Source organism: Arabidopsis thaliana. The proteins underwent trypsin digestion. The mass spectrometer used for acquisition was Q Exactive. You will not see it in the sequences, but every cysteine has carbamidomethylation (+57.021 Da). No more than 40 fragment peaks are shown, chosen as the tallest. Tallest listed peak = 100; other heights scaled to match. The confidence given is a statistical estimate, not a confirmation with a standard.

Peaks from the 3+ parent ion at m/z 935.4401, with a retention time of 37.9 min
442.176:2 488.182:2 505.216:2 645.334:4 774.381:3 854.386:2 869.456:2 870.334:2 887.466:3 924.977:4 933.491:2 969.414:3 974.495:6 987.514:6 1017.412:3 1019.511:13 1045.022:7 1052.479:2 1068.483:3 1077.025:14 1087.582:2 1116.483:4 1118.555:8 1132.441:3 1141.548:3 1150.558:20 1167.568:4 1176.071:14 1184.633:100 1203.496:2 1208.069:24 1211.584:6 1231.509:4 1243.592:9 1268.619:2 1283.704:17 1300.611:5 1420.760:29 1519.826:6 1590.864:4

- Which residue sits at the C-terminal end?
  The residue is arginine (R).

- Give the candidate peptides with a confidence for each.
  GFNADFDGDQM[Oxidation]AVHVPLSLEAQAEAR (almost certain)

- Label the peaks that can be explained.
  488.182 [b5-NH3]; 645.334 [y6]; 774.381 [y7]; 869.456 [y16(2+)]; 887.466 [y8]; 924.977 [y17-NH3(2+)]; 933.491 [y17(2+)]; 974.495 [y9]; 987.514 [y19-CH4SO(2+)]; 1019.511 [y19(2+)]; 1045.022 [y20-CH4SO(2+)]; 1077.025 [y20(2+)]; 1087.582 [y10]; 1118.555 [y21-CH4SO(2+)]; 1141.548 [y21-H2O(2+)]; 1150.558 [y21(2+)]; 1176.071 [y22-CH4SO(2+)]; 1184.633 [y11]; 1208.069 [y22(2+)]; 1243.592 [y23(2+)]; 1268.619 [y24-CH4SO(2+)]; 1283.704 [y12]; 1300.611 [y24(2+)]; 1420.760 [y13]; 1519.826 [y14]; 1590.864 [y15]

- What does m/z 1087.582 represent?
  m/z 1087.582 is assigned as y10, that is, the last 10 residues (LSLEAQAEAR), charge 1+.